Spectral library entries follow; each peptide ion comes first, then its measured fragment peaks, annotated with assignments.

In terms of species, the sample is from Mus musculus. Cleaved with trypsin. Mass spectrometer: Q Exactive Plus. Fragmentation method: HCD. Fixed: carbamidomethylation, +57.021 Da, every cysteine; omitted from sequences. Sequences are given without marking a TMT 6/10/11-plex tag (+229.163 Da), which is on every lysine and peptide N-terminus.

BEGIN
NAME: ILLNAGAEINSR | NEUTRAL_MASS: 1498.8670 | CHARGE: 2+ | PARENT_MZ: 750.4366
230.169;999 tag ion, 343.253;455 b1, 456.336;298 b2, 315.258;281 a1, 1157.623;217 y11,
670.364;164, 175.118;161 y1, 1342.743;154, 489.276;143 y4, 569.420;141 b3,
1044.539;138 y10, 1344.754;138, 683.463;132 b4, 931.455;130 y9, 1011.600;106 b8,
640.376;104, 248.180;99, 188.159;81, 1341.744;81, 741.927;80 precursor-NH3^2,
359.166;78 y3-NH3, 640.042;78, 158.092;71 y1-NH3, 817.411;69 y8, 746.375;63 y7,
882.561;62 b7, 406.264;58, 754.500;58 b5, 811.519;57 b6, 376.274;56,
272.191;56, 186.152;55, 1270.708;50, 110.071;50, 376.192;46 y3,
176.159;43, 377.753;41, 262.150;41 y2, 173.149;40, 638.850;38,
120.081;38, 136.075;38, 640.709;38, 245.123;36 y2-NH3, 741.433;36 precursor-H2O^2,
112.087;35 imm(R-NH3), 229.165;35, 342.140;33, 715.399;33, 1010.615;32,
342.269;31, 175.156;31, 910.589;31, 428.341;28 a2, 880.998;28,
584.856;28, 455.797;25, 914.431;25 y9-NH3, 202.082;25 int(NS), 115.087;25,
228.134;23 int(LN), 620.406;23, 643.391;23, 1325.723;22
END
How sure: 99%

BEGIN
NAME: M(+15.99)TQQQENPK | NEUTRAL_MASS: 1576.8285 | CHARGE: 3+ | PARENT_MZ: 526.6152
473.327;999 y2, 230.170;821 tag ion, 376.275;547 y1, 277.162;284, 606.310;275 b3,
237.167;270 y2^2, 101.071;235 imm(Q), 239.138;216, 294.654;196, 377.205;195 b1,
240.097;189, 587.370;152 y3, 478.252;145 b2, 173.128;136, 495.280;135,
542.312;134 b3-CH4SO, 734.366;128 b4, 248.180;127, 183.112;125, 547.339;122,
670.371;119 b4-CH4SO, 531.836;115, 689.388;113, 175.118;110, 303.659;108,
350.169;101, 248.143;90, 176.159;85, 494.778;81, 716.412;79 y4,
241.081;78, 201.122;77, 494.304;77, 589.349;74, 460.242;71 b2-H2O,
367.688;71, 653.873;71, 102.055;68 imm(E), 230.624;66, 414.254;65 b2-CH4SO,
514.318;65, 431.281;62, 494.268;62, 559.339;61, 386.258;60,
312.171;60, 313.207;60, 173.092;59, 145.097;59, 188.159;58,
705.410;57, 193.633;55, 195.076;55, 396.243;52, 258.107;51,
272.172;50, 239.113;50, 798.436;50, 313.242;50, 279.157;49,
351.129;46, 146.092;45, 739.912;45, 110.071;44
END
How sure: 99%

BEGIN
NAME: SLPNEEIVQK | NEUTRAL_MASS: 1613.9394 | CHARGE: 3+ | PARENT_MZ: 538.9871
376.275;999 y1, 230.170;664 tag ion, 430.285;527 b2, 504.333;431 y2, 765.359;395,
102.055;310 imm(E), 899.464;273 b6, 603.402;260 y3, 110.071;252, 636.317;234,
641.380;216 b4, 136.075;206, 770.421;196 b5, 487.306;186 y2-NH3, 477.322;182,
508.259;178, 317.201;177 b1, 591.364;175, 120.081;162, 475.343;127,
162.091;124, 345.196;121, 525.286;120, 241.081;118, 199.144;115,
159.091;112, 737.363;101, 181.097;92, 262.207;88, 325.154;88,
175.119;86, 402.290;84 a2, 674.401;82, 248.180;80, 574.338;77,
459.311;72, 197.128;69, 101.071;68 imm(Q), 212.102;68, 878.443;66,
180.101;65, 385.714;63, 243.665;59, 244.157;59 y2-NH3^2, 724.417;57,
663.401;57, 185.164;57, 871.469;53 a6, 608.322;52, 369.110;51,
183.149;50, 447.311;48, 341.145;48 int(PNE), 157.097;47, 742.429;46 a5,
471.312;45, 622.411;45, 716.483;42 y4, 486.325;42 y2-H2O, 176.159;41,
480.264;41, 377.201;40, 215.139;39, 175.156;38
END
How sure: 99%

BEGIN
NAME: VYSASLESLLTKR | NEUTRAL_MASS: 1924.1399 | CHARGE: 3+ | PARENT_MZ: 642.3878
230.169;999 tag ion, 313.161;905, 885.514;386, 248.180;378, 136.075;321 imm(Y),
315.177;300, 885.011;289, 175.118;280 y1, 329.237;245 b1, 737.400;242 b5,
473.814;229 y6^2, 884.511;225, 301.242;204 a1, 798.958;196 y12^2, 120.081;166,
376.274;159, 110.071;136, 159.091;129, 616.396;116 y3-NH3, 650.369;101 b4,
636.380;99 precursor-H2O^3, 457.300;87, 492.299;85 b2, 884.010;85, 173.128;84,
235.143;84, 979.528;84 b7, 686.401;83, 719.389;81 b5-H2O, 579.331;81 b3,
188.159;76, 1066.558;75 b8, 946.620;73 y6, 717.930;70 y11^2 13C, 287.004;68,
876.004;66, 850.486;66 b6, 729.479;66 y4-NH3, 174.054;62, 848.990;62,
102.055;58 imm(E), 343.253;57, 746.505;57 y4, 1075.666;56 y7, 350.194;55,
158.092;55 y1-NH3, 173.149;54, 627.714;54, 351.176;54, 515.348;53 y2-NH3,
201.123;51, 717.426;50 y11^2, 848.492;50, 349.136;50, 109.076;49,
176.159;49, 573.391;49, 351.134;46, 1048.545;45 b8-H2O, 572.321;45,
1275.778;44 y9, 477.322;43, 686.473;43, 1433.843;42 y11
END
How sure: 99%

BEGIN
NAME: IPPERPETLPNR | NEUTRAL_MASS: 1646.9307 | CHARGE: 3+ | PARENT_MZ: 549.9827
230.169;999 tag ion, 343.253;381 b1, 175.118;324 y1, 653.345;313 y11^2, 315.258;227 a1,
348.222;203, 376.274;196, 746.908;182, 826.436;164 y7, 136.075;162,
746.405;161, 745.902;152, 630.362;109, 196.017;102, 517.277;102,
248.180;97, 644.832;96 y11-NH3^2, 369.186;93 y3-NH3, 158.092;93 y1-NH3, 112.087;89 imm(R-NH3),
227.102;85, 600.345;84 y5, 473.327;82, 411.753;81 b5^2, 745.402;79,
188.159;74, 110.071;68, 199.107;67, 509.797;66, 386.213;66 y3,
575.324;65 b8^2, 616.349;62, 408.271;61, 562.374;60, 176.159;56,
115.086;56, 631.868;56 b9^2, 602.364;55, 617.870;54, 709.885;51,
1018.580;49, 101.071;49, 500.846;48, 463.228;46, 737.907;46,
501.280;45, 212.102;44, 359.208;44, 195.112;43, 173.149;43,
504.332;43, 560.274;43, 544.306;42 precursor-NH3^3, 352.159;41, 272.133;40 y2-NH3,
758.489;39, 245.179;38, 220.655;38, 535.305;37, 169.132;36,
515.298;36, 499.266;35, 892.475;35, 943.564;35
END
How sure: 99%

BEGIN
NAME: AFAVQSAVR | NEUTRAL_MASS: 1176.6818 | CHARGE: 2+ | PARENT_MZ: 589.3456
230.169;999 tag ion, 175.118;953 y1, 519.311;579 b3, 618.379;465 b4, 1020.559;432,
301.206;340 b1, 248.180;283, 376.274;232, 273.211;229 a1, 1019.557;221,
448.274;209 b2, 746.438;202 b5, 158.092;198 y1-NH3, 877.484;196 y8, 190.060;180,
257.160;165 y2-NH3, 408.233;155, 833.469;151 b6, 110.071;144, 109.076;142,
730.418;126 y7, 948.521;121, 904.505;114 b7, 136.075;108, 188.159;108,
323.017;104, 120.081;103 imm(F), 142.097;99, 659.382;97 y6, 216.040;96,
101.071;90 imm(Q), 886.495;89 b7-H2O, 143.117;88 int(AV-CO), 432.256;87 y4, 186.152;84,
198.087;79 int(QS-H2O), 219.112;76 int(FA), 560.313;76 y5, 491.317;76 a3, 1003.550;72,
116.070;71, 205.071;69, 112.087;68 imm(R-NH3), 274.187;62 y2, 115.086;62,
309.692;62, 815.457;62 b6-H2O, 373.722;60, 107.967;59, 420.281;59 a2,
476.345;59, 580.341;58 precursor-H2O^2, 322.033;58, 228.134;58 int(VQ), 216.097;56 int(QS),
176.159;54, 173.149;52, 417.238;51, 543.287;50 y5-NH3, 345.223;50 y3,
415.229;48 y4-NH3, 171.112;48 int(AV), 328.197;46 y3-NH3, 1005.543;45
END
How sure: 99%